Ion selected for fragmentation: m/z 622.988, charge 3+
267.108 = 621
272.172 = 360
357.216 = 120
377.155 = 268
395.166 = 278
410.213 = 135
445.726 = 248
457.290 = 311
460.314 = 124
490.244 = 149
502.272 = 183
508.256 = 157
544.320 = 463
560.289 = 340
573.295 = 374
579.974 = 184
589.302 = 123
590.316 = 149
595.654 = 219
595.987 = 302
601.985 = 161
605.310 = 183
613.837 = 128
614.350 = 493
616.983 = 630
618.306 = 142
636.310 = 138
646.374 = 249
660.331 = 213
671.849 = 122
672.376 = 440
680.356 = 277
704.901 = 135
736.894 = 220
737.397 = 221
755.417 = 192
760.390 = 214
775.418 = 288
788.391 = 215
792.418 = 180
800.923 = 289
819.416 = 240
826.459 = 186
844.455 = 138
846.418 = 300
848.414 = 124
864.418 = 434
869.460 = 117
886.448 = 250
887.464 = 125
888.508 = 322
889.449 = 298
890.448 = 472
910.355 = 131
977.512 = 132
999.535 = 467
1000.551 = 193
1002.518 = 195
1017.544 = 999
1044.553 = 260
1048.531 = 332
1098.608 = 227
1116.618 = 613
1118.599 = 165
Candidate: EHQIQLDIAM(+15.99)QSGKPR
How sure: secure, 99%
Could also be: none close
Molecular formula: C78H131N25O26S | Explained intensity: 49% | Bond coverage: 12 of 15 | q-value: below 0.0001 | Observed mass: 1865.942 Da | Order not shown by the fragments: L6-D7, G13-K14, P15-R16
Explained peaks:
272.172 → y2
457.290 → y4
544.320 → y5
672.376 → y6
819.416 → y7
410.213 → y7++
890.448 → y8
445.726 → y8++
502.272 → y9++
680.356 → y12++
736.894 → y13++
800.923 → y14++
869.460 → y15++
579.974 → y15+++
267.108 → b2
395.166 → b3
508.256 → b4
636.310 → b5
864.418 → b7
977.512 → b8
1048.531 → b9
755.417 → y7-CH4SO
671.849 → y12-NH3++
704.901 → y13-CH4SO++
792.418 → y14-NH3++
377.155 → b3-H2O
490.244 → b4-H2O
618.306 → b5-H2O
846.418 → b7-H2O
616.983 → precursor-H2O+++
737.397 → y13++ M+1

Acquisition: Protease: trypsin. Fragmentation was carried out by HCD, with Orbitrap Exploris 480 as the instrument.